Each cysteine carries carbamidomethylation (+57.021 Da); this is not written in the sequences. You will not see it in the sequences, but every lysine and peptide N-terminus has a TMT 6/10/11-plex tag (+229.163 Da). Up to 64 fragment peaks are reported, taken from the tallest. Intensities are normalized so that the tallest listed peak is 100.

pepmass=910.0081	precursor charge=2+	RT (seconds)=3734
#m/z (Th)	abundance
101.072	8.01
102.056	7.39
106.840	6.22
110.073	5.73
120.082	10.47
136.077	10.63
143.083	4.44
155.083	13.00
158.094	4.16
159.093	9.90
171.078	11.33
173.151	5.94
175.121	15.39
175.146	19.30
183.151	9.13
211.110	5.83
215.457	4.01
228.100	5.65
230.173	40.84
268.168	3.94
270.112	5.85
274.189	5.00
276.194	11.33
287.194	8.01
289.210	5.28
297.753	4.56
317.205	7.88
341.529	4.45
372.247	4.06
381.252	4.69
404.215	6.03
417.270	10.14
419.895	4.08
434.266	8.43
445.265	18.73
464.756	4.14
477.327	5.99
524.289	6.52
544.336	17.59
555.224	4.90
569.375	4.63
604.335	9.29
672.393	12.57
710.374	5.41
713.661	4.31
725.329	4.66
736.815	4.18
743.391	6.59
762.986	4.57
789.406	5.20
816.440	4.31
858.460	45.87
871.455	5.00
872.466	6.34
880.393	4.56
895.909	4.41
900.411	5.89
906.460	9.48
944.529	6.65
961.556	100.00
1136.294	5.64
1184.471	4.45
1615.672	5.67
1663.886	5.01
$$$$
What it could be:
1. SGAVQADPGLLGYSVR, 99%
Molecular formula: C77[13C]4H132N21[15N]O25 | Monoisotopic mass: 1817.9839 Da | Share of listed intensity explained: 56% | Backbone bonds with an ion: 8 of 15 | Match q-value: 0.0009 | Source protein: Amine oxidase (4930438A08Rik, Q5SPH3) | Protein positions: 158-173
Matched peaks: 961.556 [y9]; 858.460 [b7]; 230.173 [cleaved tag]; 445.265 [b3]; 544.336 [b4]; 175.121 [y1]; 155.083 [int. PG]; 672.393 [b5]; 136.077 [immonium Y]; 417.270 [a3]; 101.072 [immonium Q]; 317.205 [b1]; 944.529 [y9-NH3]; 743.391 [y15-NH3²⁺]; 524.289 [y4]; 270.112 [int. DPG]; 289.210 [a1]; 274.189 [y2]; 381.252 [int. PGLL]; 158.094 [y1-NH3]; 268.168 [int. PGL]

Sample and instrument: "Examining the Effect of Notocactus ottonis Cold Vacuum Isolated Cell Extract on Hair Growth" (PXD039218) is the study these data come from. The sample: organism: Mus musculus; material: skin; treatment: vehicle (propylene glycol, ethanol, water); time: 1 week; fraction: 4. Digest: trypsin. Mass spectrometer Q Exactive, fragmentation HCD.